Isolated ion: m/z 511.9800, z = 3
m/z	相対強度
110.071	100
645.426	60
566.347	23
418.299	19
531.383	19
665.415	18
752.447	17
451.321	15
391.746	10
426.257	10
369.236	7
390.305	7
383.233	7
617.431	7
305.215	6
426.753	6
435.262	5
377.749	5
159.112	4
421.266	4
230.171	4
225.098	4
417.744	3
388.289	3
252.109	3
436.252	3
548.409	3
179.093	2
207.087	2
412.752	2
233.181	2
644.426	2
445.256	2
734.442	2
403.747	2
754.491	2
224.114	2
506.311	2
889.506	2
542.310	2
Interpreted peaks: imm. H 110.071; int(HS-18) 207.087; int(NH-28) 224.114; int(HS) 225.098; int(NH) 252.109; cleaved tag 305.215; b4-17^2 383.233; a1 390.305; b4^2 391.746; b1 418.299; b5-18^2 426.257; b5-17^2 426.753; b5^2 435.262; y5-18^2 436.252; y5^2 445.256; y1 451.321; b2 531.383; b7^2 542.310; y2 566.347; a3 617.431; b3 645.426; y3 665.415; y4-18 734.442; y4 752.447; y5 889.506
Assignment: (tmtpro)-ILNHSVDK(tmtpro) (confidence 0.60) / (tmtpro)-IINHSVDK(tmtpro) (confidence 0.35)
Leucine and isoleucine cannot be told apart here.
Neutral mass: 1532.918 Da

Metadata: The origin of the sample is Homo sapiens. The protease used was trypsin. Fragmentation mode: HCD.